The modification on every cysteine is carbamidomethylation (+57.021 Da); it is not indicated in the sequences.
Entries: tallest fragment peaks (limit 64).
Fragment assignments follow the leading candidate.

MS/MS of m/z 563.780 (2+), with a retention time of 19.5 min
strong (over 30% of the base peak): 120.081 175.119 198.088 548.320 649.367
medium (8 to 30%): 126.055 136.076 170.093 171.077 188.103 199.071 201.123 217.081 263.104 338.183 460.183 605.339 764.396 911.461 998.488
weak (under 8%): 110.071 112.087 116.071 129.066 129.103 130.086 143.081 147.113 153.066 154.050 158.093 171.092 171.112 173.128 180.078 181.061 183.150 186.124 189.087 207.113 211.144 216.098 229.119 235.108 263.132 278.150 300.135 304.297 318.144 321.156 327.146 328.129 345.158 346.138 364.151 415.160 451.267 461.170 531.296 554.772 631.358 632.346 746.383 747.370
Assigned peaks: {"y1 +R": 175.119, "y2 +Y": 338.183, "y3 +L": 451.267, "y4 +P": 548.320, "y5 +T": 649.367, "y6 +D": 764.396, "y7 +F": 911.461, "y8 +S": 998.488, "b2 +QS": 216.098, "y1-NH3": 158.093, "y2-NH3": 321.156, "y4-NH3": 531.296, "y5-H2O": 631.358, "y5-NH3": 632.346, "y6-H2O": 746.383, "y6-NH3": 747.370, "b2-H2O": 198.088, "b2-NH3": 199.071, "b3-H2O": 345.158, "b3-NH3": 346.138, "b4-H2O": 460.183, "b4-NH3": 461.170, "a2": 188.103, "precursor-H2O²⁺": 554.772, "int. PL-CO": 183.150, "int. DT-CO": 189.087, "int. SF-CO": 207.113, "int. PL": 211.144, "int. DT": 217.081, "int. SF": 235.108, "int. FD": 263.104, "int. FDT": 364.151, "immonium R-NH3": 112.087, "immonium F": 120.081, "immonium Y": 136.076}
Candidate: QSFDTPLYR
How sure: 99%
Mods: none; Monoisotopic mass: 1125.5455 Da; Backbone bonds with an ion: 8 of 8; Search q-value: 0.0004

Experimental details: enzyme=trypsin. Spectra were acquired on Q Exactive.